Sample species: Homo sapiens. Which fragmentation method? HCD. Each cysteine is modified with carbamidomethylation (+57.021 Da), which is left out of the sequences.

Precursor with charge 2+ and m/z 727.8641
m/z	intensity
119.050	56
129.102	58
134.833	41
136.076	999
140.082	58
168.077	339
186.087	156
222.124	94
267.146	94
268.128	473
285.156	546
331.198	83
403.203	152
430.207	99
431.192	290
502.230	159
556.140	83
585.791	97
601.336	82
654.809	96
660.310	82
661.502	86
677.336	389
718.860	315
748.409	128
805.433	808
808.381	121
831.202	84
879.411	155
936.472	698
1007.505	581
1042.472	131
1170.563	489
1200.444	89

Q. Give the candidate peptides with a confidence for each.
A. QGVYAMGFNRPSK
Match probability: 0.99
Alternatives: nothing close

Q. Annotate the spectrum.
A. 136.076 is imm. Y, 805.433 is y7, 936.472 is y8, 1007.505 is y9, 285.156 is b3, 1170.563 is y10, 268.128 is b3-NH3, 168.077 is b2-H2O, 718.860 is precursor-H2O++, 431.192 is b4-NH3, 502.230 is b5-NH3, 186.087 is b2, 748.409 is y6, 430.207 is b4-H2O, 585.791 is y10++, 654.809 is b12++, 267.146 is b3-H2O, 331.198 is y3, 601.336 is y5, 129.102 is y1-H2O

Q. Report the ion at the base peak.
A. The peak at m/z 136.076 is the ion imm. Y, which here means the immonium ion of tyrosine.

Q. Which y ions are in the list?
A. y3, y5, y6, y7, y8, y9 and y10.

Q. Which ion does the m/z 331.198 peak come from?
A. The peak at m/z 331.198 belongs to y3, i.e. the last 3 residues (PSK), charge 1+.